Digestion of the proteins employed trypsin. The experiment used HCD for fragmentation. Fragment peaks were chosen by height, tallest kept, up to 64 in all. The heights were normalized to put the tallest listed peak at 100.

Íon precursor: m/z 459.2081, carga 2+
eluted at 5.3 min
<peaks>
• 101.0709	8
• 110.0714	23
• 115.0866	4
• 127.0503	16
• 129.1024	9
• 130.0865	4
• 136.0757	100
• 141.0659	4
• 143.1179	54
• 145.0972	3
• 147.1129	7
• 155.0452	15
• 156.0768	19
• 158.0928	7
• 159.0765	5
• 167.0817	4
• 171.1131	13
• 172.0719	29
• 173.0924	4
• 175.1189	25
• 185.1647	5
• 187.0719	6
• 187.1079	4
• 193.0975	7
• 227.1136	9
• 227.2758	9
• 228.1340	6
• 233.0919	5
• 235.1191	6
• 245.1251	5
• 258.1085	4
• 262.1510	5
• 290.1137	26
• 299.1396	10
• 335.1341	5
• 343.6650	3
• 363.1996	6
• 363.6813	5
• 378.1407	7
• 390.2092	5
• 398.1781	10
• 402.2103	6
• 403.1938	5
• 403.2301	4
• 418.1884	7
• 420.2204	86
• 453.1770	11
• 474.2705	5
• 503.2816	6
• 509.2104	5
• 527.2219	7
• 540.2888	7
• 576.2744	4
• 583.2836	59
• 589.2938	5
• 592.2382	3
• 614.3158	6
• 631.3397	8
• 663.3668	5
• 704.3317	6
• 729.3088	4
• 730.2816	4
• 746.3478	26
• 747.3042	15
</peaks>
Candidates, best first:
  GNYYGTSR	very strong, 99%
Error: -2.4 ppm
Explained intensity: 49%
Bonds covered: 6 of 7
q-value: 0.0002
Explained peaks: 136.0757 = immonium Y, 141.0659 = internal GT-18, 155.0452 = b2-17, 158.0928 = y1-17, 159.0765 = internal GT, 172.0719 = b2, 175.1189 = y1, 245.1251 = y2-17, 262.1510 = y2, 335.1341 = b3, 363.1996 = y3, 402.2103 = y4-18, 403.1938 = y4-17, 420.2204 = y4, 583.2836 = y5, 746.3478 = y6